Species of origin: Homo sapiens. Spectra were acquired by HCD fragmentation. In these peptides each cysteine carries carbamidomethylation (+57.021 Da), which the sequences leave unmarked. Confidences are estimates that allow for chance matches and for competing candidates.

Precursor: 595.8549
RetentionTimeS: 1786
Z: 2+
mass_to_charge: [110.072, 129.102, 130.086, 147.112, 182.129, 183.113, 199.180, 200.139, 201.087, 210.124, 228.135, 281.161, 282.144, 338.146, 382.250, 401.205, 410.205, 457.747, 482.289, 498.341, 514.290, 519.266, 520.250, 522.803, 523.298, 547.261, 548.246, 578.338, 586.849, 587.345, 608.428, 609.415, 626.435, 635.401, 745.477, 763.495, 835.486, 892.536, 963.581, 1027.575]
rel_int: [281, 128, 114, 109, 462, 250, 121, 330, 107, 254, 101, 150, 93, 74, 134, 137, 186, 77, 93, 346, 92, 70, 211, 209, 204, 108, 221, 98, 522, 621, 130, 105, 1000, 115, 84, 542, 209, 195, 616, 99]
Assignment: QVAEHPRLLK
Conf.: confident, 99%
Other candidates: nothing close
Mods: none
Precursor error: +1.8 ppm
Backbone bonds with an ion: 5 of 9
From protein: N-acetylgalactosamine kinase (GALK2, Q01415)
Position in protein: 12-21
Protein's organism: Homo sapiens
Measured neutral mass: 1189.695 Da
Assigned peaks: 110.07 [imm. H] | 129.10 [y1-H2O] | 130.09 [y1-NH3] | 147.11 [y1] | 200.14 [a2] | 201.09 [int AE] | 210.12 [b2-H2O] | 228.14 [b2] | 281.16 [b3-H2O] | 282.14 [b3-NH3] | 338.15 [int AEH] | 382.25 [y6²⁺] | 401.21 [b7-NH3²⁺] | 410.21 [b4-H2O] | 457.75 [b8-NH3²⁺] | 482.29 [y8²⁺] | 514.29 [b9-NH3²⁺] | 522.80 [b9²⁺] | 547.26 [b5-H2O] | 548.25 [b5-NH3] | 586.85 [precursor-H2O²⁺] | 587.35 [precursor-NH3²⁺] | 609.42 [y5-NH3] | 626.44 [y5] | 763.50 [y6] | 892.54 [y7] | 963.58 [y8] | 1027.58 [b9-NH3]